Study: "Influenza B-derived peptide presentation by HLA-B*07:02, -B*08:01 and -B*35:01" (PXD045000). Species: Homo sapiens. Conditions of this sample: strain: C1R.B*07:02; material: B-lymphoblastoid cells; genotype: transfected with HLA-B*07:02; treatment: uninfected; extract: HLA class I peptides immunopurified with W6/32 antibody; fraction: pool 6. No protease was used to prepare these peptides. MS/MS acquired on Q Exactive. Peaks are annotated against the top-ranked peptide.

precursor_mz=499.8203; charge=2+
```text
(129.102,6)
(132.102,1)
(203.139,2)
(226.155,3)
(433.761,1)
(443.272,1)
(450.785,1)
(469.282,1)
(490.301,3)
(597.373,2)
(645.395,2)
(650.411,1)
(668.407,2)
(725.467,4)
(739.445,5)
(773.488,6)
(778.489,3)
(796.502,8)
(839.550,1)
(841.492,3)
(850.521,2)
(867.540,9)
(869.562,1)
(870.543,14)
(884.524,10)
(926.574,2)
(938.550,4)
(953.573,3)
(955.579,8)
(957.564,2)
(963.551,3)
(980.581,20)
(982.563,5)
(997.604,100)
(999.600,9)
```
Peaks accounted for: {"y1": 132.102, "y2": 203.139, "y7": 645.395, "y8": 773.488, "y9": 870.543, "b2": 226.155, "b6": 597.373, "b7": 725.467, "b8": 796.502, "b9": 867.540, "b8-18": 778.489, "b9-17": 850.521, "a9": 839.550}
Likeliest peptide: KPKATAKAAL
How sure: firm, 99%
Formula: C45H83N13O12; Error: -2.4 ppm; Explained intensity: 24%; Backbone bonds with an ion: 7 of 9; Source protein: Nucleolar and coiled-body phosphoprotein 1 (NOLC1, Q14978); Residues: 446-455; Species: Homo sapiens